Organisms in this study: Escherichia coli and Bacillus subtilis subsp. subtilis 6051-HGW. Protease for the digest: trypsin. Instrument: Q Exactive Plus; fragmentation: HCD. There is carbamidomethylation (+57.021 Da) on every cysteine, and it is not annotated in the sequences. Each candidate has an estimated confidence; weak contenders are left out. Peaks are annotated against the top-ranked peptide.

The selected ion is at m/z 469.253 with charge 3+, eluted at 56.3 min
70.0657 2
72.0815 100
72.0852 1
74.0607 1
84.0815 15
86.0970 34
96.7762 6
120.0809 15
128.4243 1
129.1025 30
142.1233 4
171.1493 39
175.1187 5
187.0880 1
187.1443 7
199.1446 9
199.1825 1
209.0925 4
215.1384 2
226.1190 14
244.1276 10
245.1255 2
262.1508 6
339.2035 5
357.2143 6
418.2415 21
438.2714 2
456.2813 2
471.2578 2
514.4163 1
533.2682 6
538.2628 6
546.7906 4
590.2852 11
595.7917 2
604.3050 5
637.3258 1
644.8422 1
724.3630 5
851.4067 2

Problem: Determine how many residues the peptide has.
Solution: The peptide is 13 residues long.

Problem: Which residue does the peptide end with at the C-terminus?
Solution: That is arginine (R).

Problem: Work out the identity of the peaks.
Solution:
175.1187	y1 +R
262.1508	y2 +S
418.2415	y4 +GV
533.2682	y5 +D
590.2852	y6 +G
851.4067	y8 +NF
546.7906	y10^2 +KI
604.3050	y11^2 +D
199.1446	b2 +VV
245.1255	y2-17
595.7917	y11-17^2
644.8422	y12-18^2
171.1493	a2
244.1276	internal DK
357.2143	internal DKI
456.2813	internal VDKI
471.2578	internal DKIN
72.0815	imm(V)
84.0815	imm(K-17)
86.0970	imm(L/I)
120.0809	imm(F)

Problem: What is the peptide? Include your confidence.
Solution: VVDKINFGDGVSR
Estimated probability: 99%

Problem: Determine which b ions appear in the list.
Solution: b2.

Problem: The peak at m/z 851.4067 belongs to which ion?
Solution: The identity of the m/z 851.4067 peak is y8: the last 8 residues (NFGDGVSR), charge 1+.

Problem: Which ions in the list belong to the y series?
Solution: y1, y2, y4, y5, y6, y8, y10 and y11.